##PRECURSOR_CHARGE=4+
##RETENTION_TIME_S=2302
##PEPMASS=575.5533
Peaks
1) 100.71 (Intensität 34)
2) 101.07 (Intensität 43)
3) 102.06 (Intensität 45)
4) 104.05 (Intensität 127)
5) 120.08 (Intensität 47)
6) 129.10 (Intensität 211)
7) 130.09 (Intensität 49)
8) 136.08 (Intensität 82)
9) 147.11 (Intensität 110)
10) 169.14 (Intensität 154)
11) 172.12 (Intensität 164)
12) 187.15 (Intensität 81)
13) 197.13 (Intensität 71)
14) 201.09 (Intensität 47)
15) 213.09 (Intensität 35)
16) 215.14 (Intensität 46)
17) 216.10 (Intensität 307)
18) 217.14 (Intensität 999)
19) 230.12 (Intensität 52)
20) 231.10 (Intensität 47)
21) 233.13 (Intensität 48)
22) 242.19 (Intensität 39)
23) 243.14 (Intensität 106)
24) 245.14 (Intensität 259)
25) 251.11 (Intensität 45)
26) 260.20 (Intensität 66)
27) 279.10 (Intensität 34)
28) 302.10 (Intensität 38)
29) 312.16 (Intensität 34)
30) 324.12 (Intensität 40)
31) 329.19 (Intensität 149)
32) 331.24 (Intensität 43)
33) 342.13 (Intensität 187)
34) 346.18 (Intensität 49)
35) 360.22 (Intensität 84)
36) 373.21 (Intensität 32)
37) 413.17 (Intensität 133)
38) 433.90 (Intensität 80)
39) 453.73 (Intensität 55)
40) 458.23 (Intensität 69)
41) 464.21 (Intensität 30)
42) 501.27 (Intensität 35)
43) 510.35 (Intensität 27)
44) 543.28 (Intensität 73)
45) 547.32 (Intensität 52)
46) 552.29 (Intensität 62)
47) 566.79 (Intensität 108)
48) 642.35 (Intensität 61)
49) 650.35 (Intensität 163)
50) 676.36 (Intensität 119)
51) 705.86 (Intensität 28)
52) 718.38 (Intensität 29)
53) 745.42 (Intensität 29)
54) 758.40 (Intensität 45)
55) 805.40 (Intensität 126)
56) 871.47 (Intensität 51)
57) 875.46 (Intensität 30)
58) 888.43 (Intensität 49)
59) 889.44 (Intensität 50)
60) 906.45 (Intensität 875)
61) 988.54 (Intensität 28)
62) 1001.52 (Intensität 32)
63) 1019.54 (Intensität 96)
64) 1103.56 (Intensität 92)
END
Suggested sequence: LKDGEVTQEPVN[+0.9840]GSNGYHIIK
Conf.: 90%
Competing matches: LKDGEVTQEPVNGSN[+0.9840]GYHIIK 5%
Modified residues: deamidation on N12; Molecular formula: C100H159N27O35; Calculated mass: 2298.1492 Da; Precursor mass error: +15.2 ppm; Intensity explained: 21%; Bond coverage: 11 of 20; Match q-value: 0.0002; Protein's organism: Carnobacterium maltaromaticum; Residues whose order the peaks leave open: L1-K2, D3-E5, T7-Q8, P10-V11, G13-Y17
Fragment annotation for the first candidate:
- y1, 147.11
- y2, 260.20
- y3²⁺, 187.15
- y4, 510.35
- y9, 988.54
- y10, 1103.56
- y10²⁺, 552.29
- y12²⁺, 650.35
- y12³⁺, 433.90
- b2, 242.19
- b5, 543.28
- b6, 642.35
- b8, 871.47
- y1-H2O, 129.10
- y1-NH3, 130.09
- y13-H2O²⁺, 705.86
- immonium Q, 101.07
- immonium E, 102.06
- immonium Y, 136.08

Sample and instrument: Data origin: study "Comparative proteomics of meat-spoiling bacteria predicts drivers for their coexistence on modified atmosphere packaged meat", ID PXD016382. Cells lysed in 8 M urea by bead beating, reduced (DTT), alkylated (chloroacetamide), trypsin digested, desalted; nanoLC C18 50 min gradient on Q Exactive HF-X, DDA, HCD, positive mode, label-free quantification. Sample conditions: material: bacterial cells; medium: meat simulation medium; time: exponential growth phase. Protein cleavage by trypsin. Spectra from Q Exactive HF-X, fragmentation method HCD.